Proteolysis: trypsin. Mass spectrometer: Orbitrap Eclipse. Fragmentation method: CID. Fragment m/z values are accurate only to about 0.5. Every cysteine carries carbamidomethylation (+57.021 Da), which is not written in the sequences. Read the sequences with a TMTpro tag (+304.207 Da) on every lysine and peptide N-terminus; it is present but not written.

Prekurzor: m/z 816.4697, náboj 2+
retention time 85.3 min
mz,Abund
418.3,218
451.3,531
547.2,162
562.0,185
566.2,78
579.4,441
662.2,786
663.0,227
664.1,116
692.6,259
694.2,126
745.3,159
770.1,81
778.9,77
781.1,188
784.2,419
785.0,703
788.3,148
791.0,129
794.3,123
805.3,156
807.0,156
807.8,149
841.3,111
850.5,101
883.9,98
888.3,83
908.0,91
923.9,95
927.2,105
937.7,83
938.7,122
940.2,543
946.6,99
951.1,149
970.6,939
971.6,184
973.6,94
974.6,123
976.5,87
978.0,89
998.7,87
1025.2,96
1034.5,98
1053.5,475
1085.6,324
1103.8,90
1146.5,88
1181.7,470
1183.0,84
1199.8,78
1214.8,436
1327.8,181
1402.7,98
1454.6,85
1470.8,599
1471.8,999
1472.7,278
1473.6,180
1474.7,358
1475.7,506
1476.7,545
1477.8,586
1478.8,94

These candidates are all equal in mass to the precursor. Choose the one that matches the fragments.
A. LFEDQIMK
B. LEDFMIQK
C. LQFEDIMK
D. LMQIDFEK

B (LEDFMIQK).

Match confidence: 99%
Marked peaks: b1 at 418.3, y1 at 451.3, y2 at 579.4, y3 at 692.6, y5 at 970.6, y5 isotope at 971.6, b6 at 1053.5, y6 at 1085.6, b7 at 1181.7, y7 at 1214.8